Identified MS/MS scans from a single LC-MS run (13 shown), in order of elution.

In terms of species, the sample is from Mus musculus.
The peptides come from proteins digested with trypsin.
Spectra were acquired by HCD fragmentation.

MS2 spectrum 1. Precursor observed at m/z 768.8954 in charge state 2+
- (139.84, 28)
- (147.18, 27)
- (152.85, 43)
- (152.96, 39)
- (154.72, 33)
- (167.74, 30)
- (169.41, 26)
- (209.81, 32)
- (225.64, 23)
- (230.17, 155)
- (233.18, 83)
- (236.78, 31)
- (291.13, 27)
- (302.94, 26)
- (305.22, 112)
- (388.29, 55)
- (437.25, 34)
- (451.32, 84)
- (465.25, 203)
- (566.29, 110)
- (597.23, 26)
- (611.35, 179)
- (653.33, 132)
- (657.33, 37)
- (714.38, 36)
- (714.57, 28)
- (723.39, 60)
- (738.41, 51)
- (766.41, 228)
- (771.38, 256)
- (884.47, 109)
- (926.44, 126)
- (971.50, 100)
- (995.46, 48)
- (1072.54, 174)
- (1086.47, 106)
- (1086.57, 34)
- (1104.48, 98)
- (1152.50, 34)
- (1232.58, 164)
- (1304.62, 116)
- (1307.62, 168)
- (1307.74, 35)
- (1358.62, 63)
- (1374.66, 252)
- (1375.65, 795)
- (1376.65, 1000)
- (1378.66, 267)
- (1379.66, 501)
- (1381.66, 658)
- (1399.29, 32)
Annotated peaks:
* 305.22 = cleaved tag
* 437.25 = a1
* 451.32 = y1
* 465.25 = b1
* 566.29 = b2
* 611.35 = y2
* 653.33 = b3
* 738.41 = a4
* 766.41 = b4
* 771.38 = y3
* 884.47 = y4
* 926.44 = b5
* 971.50 = y5
* 1072.54 = y6
* 1086.47 = b6
Interpretation: (+304.21)-C(+57.02)TSLC(+57.02)C(+57.02)K(+304.21) (confident)
Calculated mass: 1535.7755 Da
Bonds covered: 6 of 6
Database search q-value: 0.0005

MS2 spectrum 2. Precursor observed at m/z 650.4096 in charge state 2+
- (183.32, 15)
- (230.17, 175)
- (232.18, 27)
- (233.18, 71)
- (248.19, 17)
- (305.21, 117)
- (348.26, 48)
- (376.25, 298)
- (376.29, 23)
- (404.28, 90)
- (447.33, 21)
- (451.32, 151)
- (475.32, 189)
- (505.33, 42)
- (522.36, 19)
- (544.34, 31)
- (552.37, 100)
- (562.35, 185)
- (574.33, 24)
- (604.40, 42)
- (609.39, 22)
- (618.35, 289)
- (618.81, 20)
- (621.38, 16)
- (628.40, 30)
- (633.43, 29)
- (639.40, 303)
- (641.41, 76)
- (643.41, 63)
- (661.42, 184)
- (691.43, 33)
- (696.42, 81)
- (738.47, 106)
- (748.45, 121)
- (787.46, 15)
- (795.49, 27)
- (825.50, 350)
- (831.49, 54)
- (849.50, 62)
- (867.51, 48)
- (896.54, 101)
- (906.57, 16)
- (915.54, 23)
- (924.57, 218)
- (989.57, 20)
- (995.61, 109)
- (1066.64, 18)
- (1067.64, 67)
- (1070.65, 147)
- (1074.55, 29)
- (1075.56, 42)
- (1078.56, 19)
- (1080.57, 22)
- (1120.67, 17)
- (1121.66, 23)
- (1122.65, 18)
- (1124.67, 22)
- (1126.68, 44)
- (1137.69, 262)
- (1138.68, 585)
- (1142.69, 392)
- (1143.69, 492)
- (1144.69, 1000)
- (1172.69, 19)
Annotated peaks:
* 305.21 = cleaved tag
* 376.29 = a1
* 404.28 = b1
* 451.32 = y1
* 505.33 = b2
* 522.36 = y2
* 604.40 = b3
* 609.39 = y3
* 641.41 = precursor-H2O 2+
* 691.43 = b4
* 696.42 = y4
* 795.49 = y5
* 831.49 = b6-H2O
* 849.50 = b6
* 896.54 = y6
Interpretation: (+304.21)-VTVSSAK(+304.21) (probable)
Calculated mass: 1298.8055 Da
Bonds covered: 6 of 6
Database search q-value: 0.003

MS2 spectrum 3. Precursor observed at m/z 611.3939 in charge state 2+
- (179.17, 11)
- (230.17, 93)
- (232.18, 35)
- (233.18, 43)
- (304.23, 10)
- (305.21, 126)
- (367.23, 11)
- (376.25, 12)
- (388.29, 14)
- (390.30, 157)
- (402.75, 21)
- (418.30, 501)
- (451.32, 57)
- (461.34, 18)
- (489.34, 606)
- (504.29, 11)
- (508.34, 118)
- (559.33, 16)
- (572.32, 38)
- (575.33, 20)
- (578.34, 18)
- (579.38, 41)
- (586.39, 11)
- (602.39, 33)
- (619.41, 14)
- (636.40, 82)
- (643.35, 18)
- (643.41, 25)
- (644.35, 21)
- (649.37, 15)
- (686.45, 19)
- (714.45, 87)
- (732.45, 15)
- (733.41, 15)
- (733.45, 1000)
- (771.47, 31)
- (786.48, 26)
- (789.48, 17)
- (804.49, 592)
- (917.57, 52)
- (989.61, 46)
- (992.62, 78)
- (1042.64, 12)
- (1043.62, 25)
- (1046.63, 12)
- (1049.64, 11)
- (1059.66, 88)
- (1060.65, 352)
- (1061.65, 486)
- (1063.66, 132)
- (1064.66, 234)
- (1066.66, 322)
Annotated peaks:
* 305.21 = cleaved tag
* 367.23 = y5 2+
* 390.30 = a1
* 402.75 = y6 2+
* 418.30 = b1
* 451.32 = y1
* 461.34 = a2
* 489.34 = b2
* 508.34 = y2
* 579.38 = y3
* 586.39 = b3
* 602.39 = precursor-H2O 2+
* 636.40 = y4
* 643.41 = b4
* 686.45 = a5
* 714.45 = b5
* 733.45 = y5
* 771.47 = b6
* 804.49 = y6
Interpretation: (+304.21)-IAPGAGK(+304.21) (confident)
Calculated mass: 1220.7738 Da
Bonds covered: 6 of 6
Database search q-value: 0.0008

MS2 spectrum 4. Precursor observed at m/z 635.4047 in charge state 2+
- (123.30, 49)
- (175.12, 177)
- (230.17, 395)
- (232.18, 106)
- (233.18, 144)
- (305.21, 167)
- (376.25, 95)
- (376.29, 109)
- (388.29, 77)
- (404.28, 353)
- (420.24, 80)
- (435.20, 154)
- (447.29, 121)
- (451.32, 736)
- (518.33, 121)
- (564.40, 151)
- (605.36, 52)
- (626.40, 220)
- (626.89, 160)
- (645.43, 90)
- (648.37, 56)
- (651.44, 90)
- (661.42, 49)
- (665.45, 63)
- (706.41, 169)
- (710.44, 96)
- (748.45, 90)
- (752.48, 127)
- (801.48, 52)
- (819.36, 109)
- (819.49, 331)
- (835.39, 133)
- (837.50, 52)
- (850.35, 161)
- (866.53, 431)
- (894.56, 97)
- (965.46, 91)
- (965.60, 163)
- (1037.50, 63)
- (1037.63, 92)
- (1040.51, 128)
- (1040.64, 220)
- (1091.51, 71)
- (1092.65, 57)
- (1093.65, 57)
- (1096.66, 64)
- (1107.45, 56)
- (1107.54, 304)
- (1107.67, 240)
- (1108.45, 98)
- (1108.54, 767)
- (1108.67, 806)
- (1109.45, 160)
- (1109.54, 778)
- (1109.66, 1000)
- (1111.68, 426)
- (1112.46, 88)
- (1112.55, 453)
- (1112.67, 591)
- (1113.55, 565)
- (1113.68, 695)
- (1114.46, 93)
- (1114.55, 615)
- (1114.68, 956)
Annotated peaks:
* 305.21 = cleaved tag
* 376.25 = b1
* 447.29 = b2
* 451.32 = y1
* 626.40 = precursor-H2O 2+
* 626.89 = precursor-NH3 2+
* 661.42 = b4
* 710.44 = y4
* 748.45 = b5
* 801.48 = b6-H2O
* 819.49 = b6
* 894.56 = y6
Interpretation: (+304.21)-AALTSAK(+304.21) (probable)
Calculated mass: 1268.7949 Da
Bonds covered: 6 of 6
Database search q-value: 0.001

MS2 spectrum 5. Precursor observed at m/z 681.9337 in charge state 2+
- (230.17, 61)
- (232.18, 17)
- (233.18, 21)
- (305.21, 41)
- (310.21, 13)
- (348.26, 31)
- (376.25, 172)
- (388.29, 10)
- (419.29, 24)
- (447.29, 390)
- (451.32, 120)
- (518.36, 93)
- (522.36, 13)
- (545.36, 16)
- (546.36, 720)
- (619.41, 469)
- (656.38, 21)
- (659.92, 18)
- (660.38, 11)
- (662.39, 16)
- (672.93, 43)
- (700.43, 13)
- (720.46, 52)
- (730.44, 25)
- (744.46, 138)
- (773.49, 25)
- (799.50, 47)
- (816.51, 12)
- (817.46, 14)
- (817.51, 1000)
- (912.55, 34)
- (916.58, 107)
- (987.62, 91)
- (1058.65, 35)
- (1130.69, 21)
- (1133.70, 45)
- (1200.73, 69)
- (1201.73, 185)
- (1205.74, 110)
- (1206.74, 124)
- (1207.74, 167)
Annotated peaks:
* 305.21 = cleaved tag
* 348.26 = a1
* 376.25 = b1
* 419.29 = a2
* 447.29 = b2
* 451.32 = y1
* 518.36 = a3
* 522.36 = y2
* 546.36 = b3
* 619.41 = y3
* 672.93 = precursor-H2O 2+
* 720.46 = y4
* 744.46 = b5
* 799.50 = y5-H2O
* 817.51 = y5
* 912.55 = b7
* 916.58 = y6
* 987.62 = y7
Interpretation: (+304.21)-AAVPTPAK(+304.21) (confident)
Calculated mass: 1361.8528 Da
Bonds covered: 7 of 7
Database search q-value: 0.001

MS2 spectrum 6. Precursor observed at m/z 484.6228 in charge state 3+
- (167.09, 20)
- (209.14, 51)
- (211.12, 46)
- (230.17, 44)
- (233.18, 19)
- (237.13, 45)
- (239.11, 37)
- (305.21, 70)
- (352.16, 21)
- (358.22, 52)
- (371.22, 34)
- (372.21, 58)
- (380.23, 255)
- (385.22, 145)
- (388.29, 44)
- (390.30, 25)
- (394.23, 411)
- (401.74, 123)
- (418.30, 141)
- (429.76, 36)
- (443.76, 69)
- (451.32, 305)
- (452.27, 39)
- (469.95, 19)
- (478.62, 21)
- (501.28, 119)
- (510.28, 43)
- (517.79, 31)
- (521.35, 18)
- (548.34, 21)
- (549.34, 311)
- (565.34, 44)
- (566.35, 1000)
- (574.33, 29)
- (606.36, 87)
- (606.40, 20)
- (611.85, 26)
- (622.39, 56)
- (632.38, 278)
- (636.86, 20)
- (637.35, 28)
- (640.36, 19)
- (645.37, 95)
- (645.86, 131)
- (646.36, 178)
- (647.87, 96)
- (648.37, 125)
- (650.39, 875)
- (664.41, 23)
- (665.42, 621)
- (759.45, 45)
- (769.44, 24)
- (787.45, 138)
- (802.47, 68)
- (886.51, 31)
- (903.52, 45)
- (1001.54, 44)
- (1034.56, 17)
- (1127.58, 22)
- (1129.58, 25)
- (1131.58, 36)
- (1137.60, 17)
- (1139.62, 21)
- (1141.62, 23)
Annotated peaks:
* 209.14 = internal-HV-CO
* 211.12 = internal-TH-CO
* 237.13 = internal-HV
* 239.11 = internal-TH
* 305.21 = cleaved tag
* 352.16 = internal-HVD
* 385.22 = b4-H2O 2+
* 390.30 = a1
* 394.23 = b4 2+
* 401.74 = y4 2+
* 418.30 = b1
* 443.76 = b5 2+
* 451.32 = y1
* 452.27 = y5 2+
* 478.62 = precursor-H2O 3+
* 501.28 = b6 2+
* 517.79 = y6 2+
* 521.35 = a2
* 548.34 = y2-H2O
* 549.34 = b2
* 566.35 = y2
* 622.39 = a3
* 632.38 = b3-H2O
* 650.39 = b3
* 665.42 = y3
* 759.45 = a4
* 769.44 = b4-H2O
* 787.45 = b4
* 802.47 = y4
* 886.51 = b5
* 903.52 = y5
* 1001.54 = b6
* 1034.56 = y6
Interpretation: (+304.21)-LMTHVDK(+304.21) (confident)
Calculated mass: 1450.8463 Da
Bonds covered: 6 of 6
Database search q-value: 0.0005

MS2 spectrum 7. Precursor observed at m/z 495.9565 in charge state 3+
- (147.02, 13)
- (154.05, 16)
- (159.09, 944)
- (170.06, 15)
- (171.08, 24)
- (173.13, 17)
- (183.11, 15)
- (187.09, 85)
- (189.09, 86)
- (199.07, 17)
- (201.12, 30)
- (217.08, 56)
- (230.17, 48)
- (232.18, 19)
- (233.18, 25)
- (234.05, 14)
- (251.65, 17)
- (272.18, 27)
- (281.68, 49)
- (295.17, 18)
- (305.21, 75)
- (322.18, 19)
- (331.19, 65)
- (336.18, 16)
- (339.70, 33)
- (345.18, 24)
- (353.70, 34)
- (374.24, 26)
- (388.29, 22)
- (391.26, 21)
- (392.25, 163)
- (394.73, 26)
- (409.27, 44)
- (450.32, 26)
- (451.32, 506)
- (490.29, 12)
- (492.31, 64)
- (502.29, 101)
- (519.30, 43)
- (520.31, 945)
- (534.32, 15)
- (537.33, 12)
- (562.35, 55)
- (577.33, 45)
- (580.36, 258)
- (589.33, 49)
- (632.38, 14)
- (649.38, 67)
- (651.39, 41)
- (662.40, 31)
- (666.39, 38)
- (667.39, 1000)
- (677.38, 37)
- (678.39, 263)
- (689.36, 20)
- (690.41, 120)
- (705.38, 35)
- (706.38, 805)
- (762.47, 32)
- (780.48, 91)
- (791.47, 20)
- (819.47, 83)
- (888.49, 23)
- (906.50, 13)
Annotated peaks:
* 159.09 = W immonium
* 173.13 = internal-LS-CO
* 183.11 = internal-LS-H2O
* 189.09 = internal-SE-CO
* 199.07 = internal-SE-H2O
* 201.12 = internal-LS
* 217.08 = internal-SE
* 281.68 = y2-H2O 2+
* 305.21 = cleaved tag
* 392.25 = b1
* 451.32 = y1
* 492.31 = a2
* 502.29 = b2-H2O
* 520.31 = b2
* 562.35 = y2-H2O
* 580.36 = y2
* 649.38 = y3-H2O
* 667.39 = y3
* 678.39 = a3
* 689.36 = b3-NH3
* 706.38 = b3
* 762.47 = y4-H2O
* 780.48 = y4
* 791.47 = a4
* 819.47 = b4
* 888.49 = b5-H2O
* 906.50 = b5
Interpretation: (+304.21)-SQWLSEK(+304.21) (confident)
Calculated mass: 1484.8484 Da
Bonds covered: 6 of 6
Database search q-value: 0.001

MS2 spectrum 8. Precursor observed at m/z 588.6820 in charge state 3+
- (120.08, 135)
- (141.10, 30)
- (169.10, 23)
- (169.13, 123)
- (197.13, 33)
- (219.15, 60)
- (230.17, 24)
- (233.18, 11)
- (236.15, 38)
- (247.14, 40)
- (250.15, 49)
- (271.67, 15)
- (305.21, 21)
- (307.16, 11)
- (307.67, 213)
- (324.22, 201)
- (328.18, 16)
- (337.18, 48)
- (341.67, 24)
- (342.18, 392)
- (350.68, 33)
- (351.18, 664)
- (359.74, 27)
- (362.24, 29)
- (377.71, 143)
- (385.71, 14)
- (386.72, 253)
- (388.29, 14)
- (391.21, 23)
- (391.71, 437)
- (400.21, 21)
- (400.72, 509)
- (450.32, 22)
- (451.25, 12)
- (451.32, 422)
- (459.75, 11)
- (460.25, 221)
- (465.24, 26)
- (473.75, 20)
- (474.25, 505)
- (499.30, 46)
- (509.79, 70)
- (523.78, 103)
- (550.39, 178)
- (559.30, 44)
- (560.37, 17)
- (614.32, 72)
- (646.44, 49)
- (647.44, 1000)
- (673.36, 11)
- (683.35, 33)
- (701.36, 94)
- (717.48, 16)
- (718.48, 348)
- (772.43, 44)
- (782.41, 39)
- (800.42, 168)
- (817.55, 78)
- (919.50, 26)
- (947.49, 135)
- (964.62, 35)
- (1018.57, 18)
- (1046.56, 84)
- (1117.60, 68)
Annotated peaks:
* 120.08 = F immonium
* 141.10 = internal-AP-CO
* 169.10 = internal-AP
* 169.13 = internal-PV-CO
* 197.13 = internal-PV
* 219.15 = internal-VF-CO
* 247.14 = internal-VF
* 250.15 = b2 2+
* 305.21 = cleaved tag
* 307.67 = b3 2+
* 324.22 = y3 2+
* 342.18 = b4-H2O 2+
* 351.18 = b4 2+
* 359.74 = y4 2+
* 362.24 = b1
* 391.71 = b5-H2O 2+
* 400.72 = b5 2+
* 451.32 = y1
* 465.24 = b6-H2O 2+
* 474.25 = b6 2+
* 499.30 = b2
* 523.78 = b7 2+
* 550.39 = y2
* 559.30 = b8 2+
* 614.32 = b3
* 647.44 = y3
* 673.36 = a4
* 683.35 = b4-H2O
* 701.36 = b4
* 718.48 = y4
* 772.43 = a5
* 782.41 = b5-H2O
* 800.42 = b5
* 817.55 = y5
* 919.50 = a6
* 947.49 = b6
* 964.62 = y6
* 1018.57 = a7
* 1046.56 = b7
* 1117.60 = b8
Interpretation: (+304.21)-GHDSVFVAPVK(+304.21) (confident)
Calculated mass: 1763.0227 Da
Bonds covered: 10 of 10
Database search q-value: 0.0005

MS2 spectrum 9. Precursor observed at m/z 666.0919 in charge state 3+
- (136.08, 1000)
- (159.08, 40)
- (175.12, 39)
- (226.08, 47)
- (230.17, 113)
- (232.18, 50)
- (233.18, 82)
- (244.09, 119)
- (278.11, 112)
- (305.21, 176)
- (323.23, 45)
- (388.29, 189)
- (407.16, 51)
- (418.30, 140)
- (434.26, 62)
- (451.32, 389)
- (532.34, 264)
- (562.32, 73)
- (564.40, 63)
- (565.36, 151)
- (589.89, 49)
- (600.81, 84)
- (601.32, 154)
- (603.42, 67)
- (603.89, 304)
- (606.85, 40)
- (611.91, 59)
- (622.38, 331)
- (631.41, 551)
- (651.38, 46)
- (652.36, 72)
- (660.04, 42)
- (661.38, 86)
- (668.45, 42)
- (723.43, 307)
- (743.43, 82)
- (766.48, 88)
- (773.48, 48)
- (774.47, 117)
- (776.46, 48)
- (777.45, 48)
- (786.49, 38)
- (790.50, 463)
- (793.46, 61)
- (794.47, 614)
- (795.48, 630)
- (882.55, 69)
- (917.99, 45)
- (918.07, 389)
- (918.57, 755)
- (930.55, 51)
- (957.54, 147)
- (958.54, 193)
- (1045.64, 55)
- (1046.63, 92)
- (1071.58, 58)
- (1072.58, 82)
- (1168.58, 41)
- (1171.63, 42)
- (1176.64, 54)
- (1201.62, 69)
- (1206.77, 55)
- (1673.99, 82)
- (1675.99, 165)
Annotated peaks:
* 305.21 = cleaved tag
* 434.26 = b1
* 451.32 = y1
* 562.32 = b3
* 564.40 = y2
* 603.89 = b6 2+
* 611.91 = y5 2+
* 661.38 = b4
* 668.45 = y6 2+
* 773.48 = b9 2+
* 774.47 = b5
* 790.50 = y4
* 1206.77 = b6
Interpretation: (+304.21)-EGAVLK(+304.21)PELK(+304.21) (confident)
Calculated mass: 1995.2550 Da
Bonds covered: 7 of 9
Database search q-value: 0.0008

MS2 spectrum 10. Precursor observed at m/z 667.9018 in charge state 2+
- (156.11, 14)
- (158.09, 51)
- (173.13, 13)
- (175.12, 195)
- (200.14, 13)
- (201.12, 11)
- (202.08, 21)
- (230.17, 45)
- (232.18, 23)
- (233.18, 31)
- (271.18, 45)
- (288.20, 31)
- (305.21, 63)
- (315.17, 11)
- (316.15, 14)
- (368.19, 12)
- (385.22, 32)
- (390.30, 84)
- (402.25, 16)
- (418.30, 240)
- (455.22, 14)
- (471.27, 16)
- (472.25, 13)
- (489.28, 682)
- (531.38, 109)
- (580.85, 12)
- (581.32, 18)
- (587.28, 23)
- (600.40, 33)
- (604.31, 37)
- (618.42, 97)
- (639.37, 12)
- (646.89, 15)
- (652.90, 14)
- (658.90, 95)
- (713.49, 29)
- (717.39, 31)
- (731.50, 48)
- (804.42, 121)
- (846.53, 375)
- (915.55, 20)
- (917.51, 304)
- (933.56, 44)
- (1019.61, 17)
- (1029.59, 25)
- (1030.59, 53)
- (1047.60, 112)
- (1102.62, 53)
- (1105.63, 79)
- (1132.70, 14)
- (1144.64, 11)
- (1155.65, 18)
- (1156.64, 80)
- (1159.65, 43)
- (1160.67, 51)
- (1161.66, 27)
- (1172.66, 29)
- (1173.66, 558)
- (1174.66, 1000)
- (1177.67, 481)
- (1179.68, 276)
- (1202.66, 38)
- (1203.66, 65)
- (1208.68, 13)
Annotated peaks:
* 158.09 = y1-NH3
* 173.13 = internal-LS-CO
* 175.12 = y1
* 201.12 = internal-LS
* 202.08 = internal-SN
* 271.18 = y2-NH3
* 288.20 = y2
* 305.21 = cleaved tag
* 315.17 = internal-SNL
* 316.15 = internal-SID
* 385.22 = y3-NH3
* 390.30 = a1
* 402.25 = y3
* 418.30 = b1
* 471.27 = y4-H2O
* 472.25 = y4-NH3
* 489.28 = y4
* 531.38 = b2
* 587.28 = y5-NH3
* 600.40 = b3-H2O
* 604.31 = y5
* 618.42 = b3
* 658.90 = precursor-H2O 2+
* 713.49 = b4-H2O
* 717.39 = y6
* 731.50 = b4
* 804.42 = y7
* 846.53 = b5
* 915.55 = b6-H2O
* 917.51 = y8
* 933.56 = b6
* 1019.61 = a7
* 1029.59 = b7-H2O
* 1047.60 = b7
Interpretation: (+304.21)-ILSIDSNLR (confident)
Calculated mass: 1333.7890 Da
Bonds covered: 8 of 8
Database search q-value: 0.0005

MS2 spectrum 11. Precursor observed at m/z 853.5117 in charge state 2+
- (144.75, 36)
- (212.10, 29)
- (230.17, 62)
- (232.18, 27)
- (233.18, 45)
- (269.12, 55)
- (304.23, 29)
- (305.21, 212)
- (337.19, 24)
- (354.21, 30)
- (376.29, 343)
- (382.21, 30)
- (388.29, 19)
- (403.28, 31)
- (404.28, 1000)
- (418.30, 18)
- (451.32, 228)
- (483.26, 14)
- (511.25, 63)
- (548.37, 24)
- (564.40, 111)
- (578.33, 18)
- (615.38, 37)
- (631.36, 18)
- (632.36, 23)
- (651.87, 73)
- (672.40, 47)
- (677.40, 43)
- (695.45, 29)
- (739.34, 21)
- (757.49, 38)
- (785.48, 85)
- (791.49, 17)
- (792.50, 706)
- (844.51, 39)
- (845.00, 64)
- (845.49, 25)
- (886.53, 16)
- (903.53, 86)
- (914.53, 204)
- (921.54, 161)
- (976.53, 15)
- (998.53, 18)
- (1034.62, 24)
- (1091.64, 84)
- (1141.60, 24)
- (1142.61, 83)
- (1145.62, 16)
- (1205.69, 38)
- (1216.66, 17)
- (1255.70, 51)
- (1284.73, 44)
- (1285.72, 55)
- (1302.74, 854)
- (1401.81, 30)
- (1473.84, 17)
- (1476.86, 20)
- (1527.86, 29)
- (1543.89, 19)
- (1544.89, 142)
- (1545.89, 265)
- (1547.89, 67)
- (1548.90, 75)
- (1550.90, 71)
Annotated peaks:
* 212.10 = internal-PN
* 269.12 = internal-PNG
* 305.21 = cleaved tag
* 376.29 = a1
* 382.21 = internal-PNGI
* 404.28 = b1
* 451.32 = y1
* 511.25 = internal-PNGIE
* 564.40 = y2
* 615.38 = b3
* 651.87 = y9 2+
* 672.40 = b4
* 695.45 = y3
* 757.49 = a5
* 785.48 = b5
* 792.50 = y4
* 844.51 = precursor-H2O 2+
* 845.00 = precursor-NH3 2+
* 886.53 = a6
* 903.53 = y5-H2O
* 914.53 = b6
* 921.54 = y5
* 1034.62 = y6
* 1091.64 = y7
* 1142.61 = b8
* 1205.69 = y8
* 1255.70 = b9
* 1284.73 = y9-H2O
* 1285.72 = y9-NH3
* 1302.74 = y9
Interpretation: (+304.21)-VPNGIEPMLK(+304.21) (confident)
Calculated mass: 1705.0094 Da
Bonds covered: 9 of 9
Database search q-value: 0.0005

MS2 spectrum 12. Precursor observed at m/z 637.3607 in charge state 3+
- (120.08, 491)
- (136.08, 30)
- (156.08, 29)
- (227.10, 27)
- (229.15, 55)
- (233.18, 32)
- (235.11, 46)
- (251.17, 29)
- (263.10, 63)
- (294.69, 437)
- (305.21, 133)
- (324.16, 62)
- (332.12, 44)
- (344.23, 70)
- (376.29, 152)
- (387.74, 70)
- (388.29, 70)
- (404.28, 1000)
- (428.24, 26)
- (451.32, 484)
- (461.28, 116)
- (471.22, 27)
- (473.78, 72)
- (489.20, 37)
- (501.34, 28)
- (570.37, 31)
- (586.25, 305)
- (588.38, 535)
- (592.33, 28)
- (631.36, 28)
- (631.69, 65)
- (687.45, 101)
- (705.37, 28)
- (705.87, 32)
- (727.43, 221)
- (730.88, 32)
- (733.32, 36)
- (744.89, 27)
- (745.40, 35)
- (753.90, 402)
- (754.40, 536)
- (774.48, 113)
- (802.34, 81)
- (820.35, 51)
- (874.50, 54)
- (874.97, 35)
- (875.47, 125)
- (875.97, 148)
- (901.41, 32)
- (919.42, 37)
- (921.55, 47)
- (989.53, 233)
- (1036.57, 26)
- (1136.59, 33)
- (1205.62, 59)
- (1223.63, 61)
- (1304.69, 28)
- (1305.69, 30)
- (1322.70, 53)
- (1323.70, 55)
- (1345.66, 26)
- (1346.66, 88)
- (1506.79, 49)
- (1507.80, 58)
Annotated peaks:
* 120.08 = F immonium
* 227.10 = internal-PE
* 235.11 = internal-FS
* 263.10 = internal-FD
* 294.69 = y2 2+
* 305.21 = cleaved tag
* 324.16 = internal-PPE
* 344.23 = y3 2+
* 376.29 = a1
* 387.74 = y4 2+
* 404.28 = b1
* 451.32 = y1
* 461.28 = y5 2+
* 471.22 = internal-PPEF
* 489.20 = internal-PEFD
* 501.34 = b2
* 570.37 = y2-H2O
* 586.25 = internal-PPEFD
* 588.38 = y2
* 592.33 = y7 2+
* 631.36 = precursor-H2O 3+
* 631.69 = precursor-NH3 3+
* 687.45 = y3
* 705.37 = y9 2+
* 705.87 = y9 2+ isotope
* 727.43 = b4
* 733.32 = internal-PPEFDF
* 744.89 = y10-H2O 2+
* 745.40 = y10-H2O 2+ isotope
* 753.90 = y10 2+
* 754.40 = y10 2+ isotope
* 774.48 = y4
* 874.50 = b5
* 921.55 = y5
* 989.53 = b6
* 1036.57 = y6
* 1136.59 = b7
* 1205.62 = b8-H2O
* 1223.63 = b8
* 1304.69 = b9-H2O
* 1305.69 = b9-H2O isotope
* 1322.70 = b9
* 1323.70 = b9 isotope
* 1506.79 = y10
* 1507.80 = y10 isotope
Interpretation: (+304.21)-VPPEFDFSVHK(+304.21) (confident)
Calculated mass: 1909.0595 Da
Bonds covered: 9 of 10
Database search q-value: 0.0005

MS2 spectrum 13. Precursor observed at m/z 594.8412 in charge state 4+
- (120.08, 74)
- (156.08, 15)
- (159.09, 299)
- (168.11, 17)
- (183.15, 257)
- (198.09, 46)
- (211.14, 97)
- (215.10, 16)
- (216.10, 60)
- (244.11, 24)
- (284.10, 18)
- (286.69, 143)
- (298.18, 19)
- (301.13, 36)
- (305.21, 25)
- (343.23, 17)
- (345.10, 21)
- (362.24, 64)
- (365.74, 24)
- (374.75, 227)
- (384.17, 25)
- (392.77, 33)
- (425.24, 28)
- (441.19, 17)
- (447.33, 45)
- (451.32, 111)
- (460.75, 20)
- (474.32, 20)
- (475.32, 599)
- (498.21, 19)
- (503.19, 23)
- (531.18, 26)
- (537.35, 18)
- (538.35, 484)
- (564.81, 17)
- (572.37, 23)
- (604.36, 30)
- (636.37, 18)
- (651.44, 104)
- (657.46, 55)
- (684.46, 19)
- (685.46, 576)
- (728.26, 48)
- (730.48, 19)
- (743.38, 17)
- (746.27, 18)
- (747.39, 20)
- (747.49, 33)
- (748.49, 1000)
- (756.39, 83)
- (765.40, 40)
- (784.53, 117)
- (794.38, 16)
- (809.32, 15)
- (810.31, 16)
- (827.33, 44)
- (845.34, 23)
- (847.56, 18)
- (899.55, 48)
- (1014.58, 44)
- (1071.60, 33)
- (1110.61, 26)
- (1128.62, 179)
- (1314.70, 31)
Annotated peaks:
* 159.09 = W immonium
* 183.15 = internal-LP-CO
* 198.09 = internal-NT-H2O
* 211.14 = internal-LP
* 215.10 = internal-VD
* 216.10 = internal-NT
* 244.11 = internal-GW
* 298.18 = internal-TVP
* 301.13 = internal-WN
* 305.21 = cleaved tag
* 345.10 = internal-DDGG
* 362.24 = b1
* 365.74 = y4-H2O 2+
* 374.75 = y4 2+
* 425.24 = internal-PLVD
* 447.33 = a2
* 451.32 = y1
* 475.32 = b2
* 538.35 = y2
* 572.37 = b3
* 651.44 = y3
* 657.46 = a4
* 685.46 = b4
* 730.48 = y4-H2O
* 748.49 = y4
* 784.53 = b5
* 847.56 = y5
* 899.55 = b6
* 1014.58 = b7
* 1071.60 = b8
* 1110.61 = b9-H2O
* 1128.62 = b9
* 1314.70 = b10
Interpretation: (+304.21)-GLPLVDDGGWNTVPISK(+304.21) (confident)
Calculated mass: 2375.3346 Da
Bonds covered: 15 of 16
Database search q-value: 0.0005